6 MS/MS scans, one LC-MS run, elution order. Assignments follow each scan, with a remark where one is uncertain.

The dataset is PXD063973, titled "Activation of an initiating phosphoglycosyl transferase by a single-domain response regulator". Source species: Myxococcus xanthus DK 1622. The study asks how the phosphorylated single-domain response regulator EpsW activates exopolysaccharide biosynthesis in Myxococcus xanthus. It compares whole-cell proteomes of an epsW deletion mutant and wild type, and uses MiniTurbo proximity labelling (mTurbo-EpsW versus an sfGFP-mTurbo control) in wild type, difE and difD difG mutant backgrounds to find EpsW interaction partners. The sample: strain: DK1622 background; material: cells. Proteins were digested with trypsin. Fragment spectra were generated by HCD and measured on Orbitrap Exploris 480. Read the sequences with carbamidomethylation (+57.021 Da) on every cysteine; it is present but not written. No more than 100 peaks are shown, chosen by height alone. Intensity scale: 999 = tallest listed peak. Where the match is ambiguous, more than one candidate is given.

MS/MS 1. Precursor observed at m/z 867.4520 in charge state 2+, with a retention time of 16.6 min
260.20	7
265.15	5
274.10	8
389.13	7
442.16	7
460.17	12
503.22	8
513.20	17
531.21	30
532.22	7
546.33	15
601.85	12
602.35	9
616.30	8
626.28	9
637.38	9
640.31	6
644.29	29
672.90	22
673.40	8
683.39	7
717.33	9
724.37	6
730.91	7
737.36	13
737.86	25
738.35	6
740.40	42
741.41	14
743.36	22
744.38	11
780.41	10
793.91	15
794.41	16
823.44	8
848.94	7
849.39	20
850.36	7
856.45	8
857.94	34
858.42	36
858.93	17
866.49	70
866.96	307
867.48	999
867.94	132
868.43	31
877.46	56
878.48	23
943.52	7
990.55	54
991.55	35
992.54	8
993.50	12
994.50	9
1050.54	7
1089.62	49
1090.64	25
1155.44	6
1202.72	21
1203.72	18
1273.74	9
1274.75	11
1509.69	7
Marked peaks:
* 260.20 = y2 +LK
* 546.33 = y6
* 683.39 = y7 +H
* 740.40 = y8 +G
* 877.46 = y9 +H
* 990.55 = y10 +I
* 1089.62 = y11 +V
* 1202.72 = y12 +L
* 601.85 = y12++
* 1273.74 = y13 +A
* 637.38 = y13++
* 672.90 = y14++ +A
* 823.44 = y17++ +GED
* 274.10 = b3 +SGE
* 389.13 = b4 +D
* 460.17 = b5 +A
* 531.21 = b6 +A
* 644.29 = b7 +L
* 743.36 = b8 +V
* 856.45 = b9 +I
* 993.50 = b10 +H
* 1050.54 = b11 +G
* 737.36 = b16++
* 793.91 = b17++ +L
* 442.16 = b5-H2O
* 513.20 = b6-H2O
* 626.28 = b7-H2O
* 857.94 = precursor-H2O++
* 858.42 = precursor-NH3++
* 866.96 = precursor++
* 673.40 = y14++ isotope
* 737.86 = b16++ isotope
* 794.41 = b17++ isotope
* 991.55 = y10 isotope
* 994.50 = b10 isotope
* 1090.64 = y11 isotope
* 1203.72 = y12 isotope
* 1274.75 = y13 isotope
Call: SGEDAALVIHGHGTGALK via the M+1 peak
Est. probability: 99%
Other contenders: none close
Monoisotopic mass: 1731.8904 Da; Order not fixed by the main ion series: G2-E3, G13-A16

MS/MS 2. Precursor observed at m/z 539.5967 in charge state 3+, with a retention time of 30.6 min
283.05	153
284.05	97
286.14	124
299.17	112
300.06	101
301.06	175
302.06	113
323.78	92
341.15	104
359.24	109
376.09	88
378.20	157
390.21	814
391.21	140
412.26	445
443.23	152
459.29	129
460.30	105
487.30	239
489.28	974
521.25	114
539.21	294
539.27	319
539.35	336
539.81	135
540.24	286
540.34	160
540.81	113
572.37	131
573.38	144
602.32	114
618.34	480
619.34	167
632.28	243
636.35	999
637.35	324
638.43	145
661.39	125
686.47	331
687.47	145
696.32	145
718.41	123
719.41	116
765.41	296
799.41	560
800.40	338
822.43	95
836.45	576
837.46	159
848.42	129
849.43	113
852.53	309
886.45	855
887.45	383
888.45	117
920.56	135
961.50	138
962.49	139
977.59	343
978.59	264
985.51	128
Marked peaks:
* 390.21 = y3 +SQR
* 489.28 = y4 +V
* 636.35 = y5 +F
* 799.41 = y6 +Y
* 886.45 = y7 +S
* 985.51 = y8 +V
* 632.28 = b6
* 618.34 = y5-H2O
* 391.21 = y3 isotope
* 637.35 = y5 isotope
* 887.45 = y7 isotope
* 888.45 = y7 2nd isotope
Call: SMGLDQVSYFVSQR
Est. probability: 90%
Other contenders: none close
Monoisotopic mass: 1615.7664 Da; Termini: one end was not made by the enzyme; Order not fixed by the main ion series: S1-Q6, S12-R14

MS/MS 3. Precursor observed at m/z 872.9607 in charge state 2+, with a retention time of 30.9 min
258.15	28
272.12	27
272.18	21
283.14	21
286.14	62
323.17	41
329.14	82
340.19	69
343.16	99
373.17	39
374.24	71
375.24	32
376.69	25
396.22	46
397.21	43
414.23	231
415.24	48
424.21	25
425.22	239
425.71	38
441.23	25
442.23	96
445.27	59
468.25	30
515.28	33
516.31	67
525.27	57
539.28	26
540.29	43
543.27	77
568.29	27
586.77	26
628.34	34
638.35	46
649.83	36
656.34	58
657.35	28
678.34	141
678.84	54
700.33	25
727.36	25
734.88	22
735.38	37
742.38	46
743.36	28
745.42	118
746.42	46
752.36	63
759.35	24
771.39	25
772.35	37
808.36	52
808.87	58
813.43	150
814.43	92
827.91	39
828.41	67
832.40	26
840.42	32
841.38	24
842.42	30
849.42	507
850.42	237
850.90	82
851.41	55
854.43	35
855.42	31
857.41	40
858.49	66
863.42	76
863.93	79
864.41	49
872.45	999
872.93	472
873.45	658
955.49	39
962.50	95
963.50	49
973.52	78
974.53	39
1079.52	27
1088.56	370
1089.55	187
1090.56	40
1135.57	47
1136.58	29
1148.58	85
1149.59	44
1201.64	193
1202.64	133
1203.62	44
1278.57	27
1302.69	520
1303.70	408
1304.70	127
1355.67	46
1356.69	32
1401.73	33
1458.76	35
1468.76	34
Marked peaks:
* 374.24 = y4
* 445.27 = y5 +A
* 516.31 = y6 +A
* 745.42 = y8 +TQ
* 858.49 = y9 +I
* 973.52 = y10 +D
* 1088.56 = y11 +D
* 1201.64 = y12 +I
* 1302.69 = y13 +T
* 1401.73 = y14 +V
* 1458.76 = y15 +G
* 286.14 = b3 +GLD
* 343.16 = b4 +G
* 442.23 = b5 +V
* 543.27 = b6 +T
* 771.39 = b8 +ID
* 424.21 = b5-H2O
* 525.27 = b6-H2O
* 638.35 = b7-H2O
* 258.15 = a3
* 414.23 = a5
* 515.28 = a6
* 272.12 = DGV internal
* 373.17 = DGVT internal
* 375.24 = y4 isotope
* 415.24 = a5 isotope
* 746.42 = y8 isotope
* 974.53 = y10 isotope
* 1089.55 = y11 isotope
* 1090.56 = y11 2nd isotope
* 1202.64 = y12 isotope
* 1303.70 = y13 isotope
* 1304.70 = y13 2nd isotope
Call: GLDGVTIDDITQAAGVAK via the M+1 peak
Est. probability: 99%
Other contenders: none close
Monoisotopic mass: 1742.9050 Da; Order not fixed by the main ion series: G1-D3, T11-Q12, G15-K18

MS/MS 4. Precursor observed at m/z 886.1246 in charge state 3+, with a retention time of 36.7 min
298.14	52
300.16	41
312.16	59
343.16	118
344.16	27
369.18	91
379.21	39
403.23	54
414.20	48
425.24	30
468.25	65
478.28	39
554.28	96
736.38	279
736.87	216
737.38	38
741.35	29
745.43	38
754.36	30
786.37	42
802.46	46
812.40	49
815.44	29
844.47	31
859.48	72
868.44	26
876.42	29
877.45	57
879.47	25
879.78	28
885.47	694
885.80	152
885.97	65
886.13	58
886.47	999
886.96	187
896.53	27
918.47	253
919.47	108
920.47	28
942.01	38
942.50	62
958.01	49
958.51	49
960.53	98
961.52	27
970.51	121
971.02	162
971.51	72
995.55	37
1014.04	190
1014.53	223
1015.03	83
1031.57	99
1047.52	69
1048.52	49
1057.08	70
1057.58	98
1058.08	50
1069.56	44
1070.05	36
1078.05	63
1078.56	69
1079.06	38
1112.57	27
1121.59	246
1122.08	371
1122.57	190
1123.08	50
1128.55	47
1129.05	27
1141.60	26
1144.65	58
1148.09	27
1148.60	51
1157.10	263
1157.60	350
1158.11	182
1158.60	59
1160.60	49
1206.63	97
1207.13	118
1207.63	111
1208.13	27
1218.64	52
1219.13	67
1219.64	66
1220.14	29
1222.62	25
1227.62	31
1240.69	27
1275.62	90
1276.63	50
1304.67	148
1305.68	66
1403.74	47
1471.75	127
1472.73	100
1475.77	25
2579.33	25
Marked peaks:
* 403.23 = y3 +EVR
* 844.47 = y7
* 942.01 = y16++
* 970.51 = y17++ +G
* 1014.04 = y18++ +S
* 1078.05 = y19++ +Q
* 1121.59 = y20++ +S
* 1157.10 = y21++ +A
* 1206.63 = y22++ +V
* 343.16 = b3 +DQV
* 414.20 = b4 +A
* 1069.56 = b20++
* 961.52 = y17-H2O++
* 1112.57 = y20-H2O++
* 1148.09 = y21-H2O++
* 1148.60 = y21-NH3++
* 879.78 = precursor-H2O+++
* 344.16 = b3 isotope
* 1070.05 = b20++ isotope
* 1078.56 = y19++ isotope
* 1079.06 = y19++ 2nd isotope
* 1157.60 = y21++ isotope
* 1158.11 = y21++ 2nd isotope
* 1158.60 = y21++ 3rd isotope
* 1207.13 = y22++ isotope
* 1207.63 = y22++ 2nd isotope
* 1208.13 = y22++ 3rd isotope
Call: DQVASQSGPWLLLVDSDRVADEVR via the M+1 peak
Est. probability: 90%
Other contenders: none close
Monoisotopic mass: 2654.3300 Da; Order not fixed by the main ion series: D1-Q2, P9-D17, R18-A20, E22-R24

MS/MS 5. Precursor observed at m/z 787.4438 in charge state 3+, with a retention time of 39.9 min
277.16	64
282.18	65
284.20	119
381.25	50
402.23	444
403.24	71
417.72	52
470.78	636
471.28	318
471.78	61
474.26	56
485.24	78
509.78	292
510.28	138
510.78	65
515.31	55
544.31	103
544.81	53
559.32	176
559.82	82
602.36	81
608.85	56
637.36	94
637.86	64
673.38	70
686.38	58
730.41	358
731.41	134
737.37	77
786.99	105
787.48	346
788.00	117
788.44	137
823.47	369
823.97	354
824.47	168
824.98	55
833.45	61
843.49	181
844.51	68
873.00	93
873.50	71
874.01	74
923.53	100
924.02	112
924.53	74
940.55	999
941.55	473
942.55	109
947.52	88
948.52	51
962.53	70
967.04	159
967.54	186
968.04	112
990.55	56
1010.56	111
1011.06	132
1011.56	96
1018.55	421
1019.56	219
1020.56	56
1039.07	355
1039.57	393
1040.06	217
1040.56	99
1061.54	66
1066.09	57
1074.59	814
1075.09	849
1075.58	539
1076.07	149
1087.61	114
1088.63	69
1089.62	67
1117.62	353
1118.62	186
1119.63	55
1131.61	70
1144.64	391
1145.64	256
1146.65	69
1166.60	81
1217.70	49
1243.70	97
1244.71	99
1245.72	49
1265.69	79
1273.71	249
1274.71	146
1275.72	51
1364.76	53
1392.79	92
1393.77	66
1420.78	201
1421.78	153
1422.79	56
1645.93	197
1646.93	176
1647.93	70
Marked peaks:
* 686.38 = y6
* 833.45 = y7 +F
* 1066.09 = y19++
Call: DILAEKELVLSPAFFTALPER via the M+1 peak
Est. probability: 35%
Other contenders: FLSVLRGAVFIM(ox)AAVHGMRLR 5%; none of these 60%
More than one peptide fits the precursor and some of the fragments.

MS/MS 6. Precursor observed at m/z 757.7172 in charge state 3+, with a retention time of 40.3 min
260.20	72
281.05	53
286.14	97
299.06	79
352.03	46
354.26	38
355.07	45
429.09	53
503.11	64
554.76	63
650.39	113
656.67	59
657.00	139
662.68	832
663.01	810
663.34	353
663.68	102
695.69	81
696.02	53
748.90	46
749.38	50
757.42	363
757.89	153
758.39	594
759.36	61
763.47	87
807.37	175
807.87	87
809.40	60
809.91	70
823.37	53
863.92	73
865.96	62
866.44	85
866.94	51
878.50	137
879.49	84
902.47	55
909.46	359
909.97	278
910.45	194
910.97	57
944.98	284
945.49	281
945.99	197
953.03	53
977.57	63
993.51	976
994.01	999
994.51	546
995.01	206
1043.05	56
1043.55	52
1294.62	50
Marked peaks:
* 260.20 = y2 +LK
* 650.39 = y5 +YNL
* 763.47 = y6 +I
* 878.50 = y7 +D
* 977.57 = y8 +V
* 809.40 = y14++
* 865.96 = y15++ +L
* 909.46 = y16++ +S
* 944.98 = y17++ +A
* 993.51 = y18++ +P
* 662.68 = y18+++
* 1043.05 = y19++ +V
* 695.69 = y19+++
* 286.14 = b3 +ADV
* 663.01 = y18+++ isotope
* 663.34 = y18+++ 2nd isotope
* 663.68 = y18+++ 3rd isotope
* 696.02 = y19+++ isotope
* 809.91 = y14++ isotope
* 879.49 = y7 isotope
* 909.97 = y16++ isotope
* 945.49 = y17++ isotope
* 945.99 = y17++ 2nd isotope
* 994.01 = y18++ isotope
* 994.51 = y18++ 2nd isotope
* 995.01 = y18++ 3rd isotope
* 1043.55 = y19++ isotope
Call: ADVPASLSDVTSEVDIYNLLK and a sodium ion in place of a proton (+21.982 Da), position not fixed by the fragments
Est. probability: 90%
Other contenders: none close